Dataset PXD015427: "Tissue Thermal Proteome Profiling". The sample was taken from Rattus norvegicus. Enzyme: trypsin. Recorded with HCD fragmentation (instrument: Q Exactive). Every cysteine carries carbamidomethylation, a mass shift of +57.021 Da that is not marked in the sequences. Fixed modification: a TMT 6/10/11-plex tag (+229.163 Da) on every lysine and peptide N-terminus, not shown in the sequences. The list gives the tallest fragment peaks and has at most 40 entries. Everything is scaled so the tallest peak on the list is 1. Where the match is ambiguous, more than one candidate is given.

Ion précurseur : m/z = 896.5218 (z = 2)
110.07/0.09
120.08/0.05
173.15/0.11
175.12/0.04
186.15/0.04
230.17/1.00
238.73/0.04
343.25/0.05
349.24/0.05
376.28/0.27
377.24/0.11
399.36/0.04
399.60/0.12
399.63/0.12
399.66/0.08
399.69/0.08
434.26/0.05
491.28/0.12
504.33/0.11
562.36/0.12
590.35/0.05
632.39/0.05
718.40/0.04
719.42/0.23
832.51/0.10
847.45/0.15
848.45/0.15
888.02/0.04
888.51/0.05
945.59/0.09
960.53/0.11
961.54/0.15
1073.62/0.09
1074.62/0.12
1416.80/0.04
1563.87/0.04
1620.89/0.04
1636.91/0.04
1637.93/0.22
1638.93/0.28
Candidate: FGGVQELLSQQK - firm, 99%
Mods: only the fixed ones
Formula: C75[13C]8H136N18[15N]2O23
Calculated mass: 1791.0296 Da
Precursor error: -0.3 ppm
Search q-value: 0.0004
Protein: Similar to chromosome 6 open reading frame 130; hypothetical 9.7 kDa protein dJ34B21.3 (Predicted), isoform CRA_a (RGD1308299_predicted, A6JIF0)
Location: 52-63
Order not shown by the fragments: none
Matched peaks: cleaved tag at 230.17 | y1 at 376.28 | y4 at 719.42 | b6 13C at 848.45 | b6 at 847.45 | a4 at 562.36 | b3 at 491.28 | y2 at 504.33 | b1 at 377.24 | b7 at 960.53 | y5 at 832.51 | b8 at 1073.62 | y6 at 945.59 | a1 at 349.24 | b2 at 434.26 | y3 at 632.39 | imm(F) at 120.08 | b4 at 590.35 | b5 at 718.40